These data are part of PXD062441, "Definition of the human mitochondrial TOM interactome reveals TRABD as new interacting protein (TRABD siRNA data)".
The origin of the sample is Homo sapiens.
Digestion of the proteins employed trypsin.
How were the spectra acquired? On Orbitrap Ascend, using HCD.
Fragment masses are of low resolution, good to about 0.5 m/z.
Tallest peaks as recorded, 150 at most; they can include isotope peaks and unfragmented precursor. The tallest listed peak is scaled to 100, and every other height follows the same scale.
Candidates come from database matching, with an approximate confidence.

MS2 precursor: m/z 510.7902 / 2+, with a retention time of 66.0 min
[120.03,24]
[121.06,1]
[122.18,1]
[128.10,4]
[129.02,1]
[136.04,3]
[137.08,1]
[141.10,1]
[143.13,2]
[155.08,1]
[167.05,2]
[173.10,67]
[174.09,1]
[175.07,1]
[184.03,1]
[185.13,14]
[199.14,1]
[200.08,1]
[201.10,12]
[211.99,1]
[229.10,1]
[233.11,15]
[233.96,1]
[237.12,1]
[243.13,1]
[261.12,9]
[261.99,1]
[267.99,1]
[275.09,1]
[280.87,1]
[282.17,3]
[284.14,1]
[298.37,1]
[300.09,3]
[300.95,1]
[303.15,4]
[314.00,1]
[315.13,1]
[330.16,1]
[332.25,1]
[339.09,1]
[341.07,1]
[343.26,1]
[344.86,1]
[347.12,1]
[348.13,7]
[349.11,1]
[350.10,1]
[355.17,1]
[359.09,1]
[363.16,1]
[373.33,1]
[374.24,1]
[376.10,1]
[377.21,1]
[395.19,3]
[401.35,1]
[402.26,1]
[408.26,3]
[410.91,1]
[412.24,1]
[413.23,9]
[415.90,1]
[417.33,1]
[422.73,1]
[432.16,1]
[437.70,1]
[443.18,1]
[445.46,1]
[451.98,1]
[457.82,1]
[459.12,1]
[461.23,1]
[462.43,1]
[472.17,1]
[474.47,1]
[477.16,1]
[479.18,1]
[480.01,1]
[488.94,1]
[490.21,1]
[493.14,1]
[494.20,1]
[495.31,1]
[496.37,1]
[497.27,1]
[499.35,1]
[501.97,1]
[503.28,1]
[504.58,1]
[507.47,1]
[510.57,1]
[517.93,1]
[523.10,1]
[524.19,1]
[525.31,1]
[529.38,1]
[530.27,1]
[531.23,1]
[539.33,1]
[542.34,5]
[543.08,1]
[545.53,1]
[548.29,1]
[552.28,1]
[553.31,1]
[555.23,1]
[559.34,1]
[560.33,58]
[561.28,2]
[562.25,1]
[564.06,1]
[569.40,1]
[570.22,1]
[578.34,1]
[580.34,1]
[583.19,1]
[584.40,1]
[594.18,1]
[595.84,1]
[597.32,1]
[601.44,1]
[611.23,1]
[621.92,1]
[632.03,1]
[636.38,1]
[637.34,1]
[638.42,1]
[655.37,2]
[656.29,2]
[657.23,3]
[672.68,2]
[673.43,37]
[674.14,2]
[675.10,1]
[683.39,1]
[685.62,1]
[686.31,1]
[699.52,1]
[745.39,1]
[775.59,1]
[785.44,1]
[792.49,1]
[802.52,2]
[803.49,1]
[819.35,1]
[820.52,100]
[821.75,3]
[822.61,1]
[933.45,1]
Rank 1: SIFLFLDR(+10.01)
Conf.: almost certain, 99%
Mods: a heavy SILAC label on R8
Theoretical neutral mass: 1019.5679 Da
Mass error: -2.0 ppm
Intensity explained: 71%
Stretches of unproven order: S1-I2
Ions assigned:
mz,ion
120.03,F immonium
173.10,a2
185.13,y1
201.10,b2
282.17,y2-H2O
300.09,y2
348.13,b3
395.19,y3-H2O
413.23,y3
542.34,y4-H2O
560.33,y4
561.28,y4 13C
673.43,y5
802.52,y6-H2O
803.49,y6-H2O 13C
820.52,y6